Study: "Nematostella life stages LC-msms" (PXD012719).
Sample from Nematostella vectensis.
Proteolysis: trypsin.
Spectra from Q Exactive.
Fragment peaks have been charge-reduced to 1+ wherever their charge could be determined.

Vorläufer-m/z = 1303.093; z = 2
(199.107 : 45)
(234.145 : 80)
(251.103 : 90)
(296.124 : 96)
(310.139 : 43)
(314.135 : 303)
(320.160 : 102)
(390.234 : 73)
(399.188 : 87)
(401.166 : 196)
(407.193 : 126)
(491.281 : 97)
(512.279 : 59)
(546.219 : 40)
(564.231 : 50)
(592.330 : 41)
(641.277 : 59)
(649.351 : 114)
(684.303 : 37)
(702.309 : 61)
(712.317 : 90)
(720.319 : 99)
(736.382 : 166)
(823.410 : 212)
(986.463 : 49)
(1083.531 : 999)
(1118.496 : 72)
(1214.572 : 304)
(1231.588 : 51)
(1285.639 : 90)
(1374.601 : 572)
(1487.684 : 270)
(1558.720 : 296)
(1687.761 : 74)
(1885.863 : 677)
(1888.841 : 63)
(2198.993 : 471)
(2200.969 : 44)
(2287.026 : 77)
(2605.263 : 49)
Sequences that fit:
- GVYSPTDPTEAIC[+57.0215]MPYSSGTTGVSK (99%)
Modifications: carbamidomethylation on C13; Formula: C111H173N27O41S2; Monoisotopic mass: 2604.1724 Da; Intensity explained: 89%; Backbone bonds with an ion: 16 of 24; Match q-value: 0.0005; Precursor neutral mass: 2604.171 Da; Order taken from the database: G1-Y3, P5-D7, P8-T9, P15-Y16, G22-V23, S24-K25
Assigned peaks:
mz,ion
199.107,internal-PT
234.145,y2+
251.103,internal-YS
296.124,internal-PTD-H2O
314.135,internal-PTD
320.160,b3+
390.234,y4+
399.188,internal-PTEA
401.166,internal-SPTD
407.193,b4+
491.281,y5+
592.330,y6+
641.277,internal-PTDPTE
649.351,y7+
702.309,b7-H2O+
720.319,b7+
736.382,y8+
823.410,y9+
1083.531,y11+
1118.496,b11+
1214.572,y12+
1231.588,b12+
1374.601,y13+
1487.684,y14+
1558.720,y15+
1687.761,y16+
1885.863,y18+
2198.993,y21+